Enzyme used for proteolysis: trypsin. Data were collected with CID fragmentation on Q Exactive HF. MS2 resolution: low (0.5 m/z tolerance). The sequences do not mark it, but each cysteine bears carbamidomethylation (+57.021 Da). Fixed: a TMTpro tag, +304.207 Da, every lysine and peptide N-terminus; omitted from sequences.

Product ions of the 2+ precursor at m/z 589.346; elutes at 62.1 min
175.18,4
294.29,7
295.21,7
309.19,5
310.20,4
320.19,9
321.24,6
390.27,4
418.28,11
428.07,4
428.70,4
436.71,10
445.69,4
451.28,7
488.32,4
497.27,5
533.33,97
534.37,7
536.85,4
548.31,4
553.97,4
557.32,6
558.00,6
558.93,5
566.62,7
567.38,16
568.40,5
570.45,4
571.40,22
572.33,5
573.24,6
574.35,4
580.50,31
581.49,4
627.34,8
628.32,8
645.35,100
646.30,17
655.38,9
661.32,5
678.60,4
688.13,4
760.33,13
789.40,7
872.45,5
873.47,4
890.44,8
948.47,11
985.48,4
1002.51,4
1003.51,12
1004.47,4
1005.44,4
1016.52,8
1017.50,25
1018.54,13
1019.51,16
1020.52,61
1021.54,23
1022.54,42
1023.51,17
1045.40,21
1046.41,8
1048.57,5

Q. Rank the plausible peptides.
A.
- LDQQTLR - firm

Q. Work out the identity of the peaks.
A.
* 175.18 = y1
* 390.27 = a1
* 418.28 = b1
* 533.33 = b2
* 534.37 = b2 M+1
* 580.50 = p-H2O++
* 627.34 = y5-H2O
* 645.35 = y5
* 646.30 = y5 M+1
* 661.32 = b3
* 760.33 = y6
* 789.40 = b4
* 872.45 = b5-H2O
* 890.44 = b5
* 985.48 = b6-H2O
* 1003.51 = b6
* 1004.47 = b6 M+1

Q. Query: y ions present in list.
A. y1, y5 and y6.

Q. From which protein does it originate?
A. Origin recognition complex subunit 2 (ORC2, Q13416), residues 267 to 273.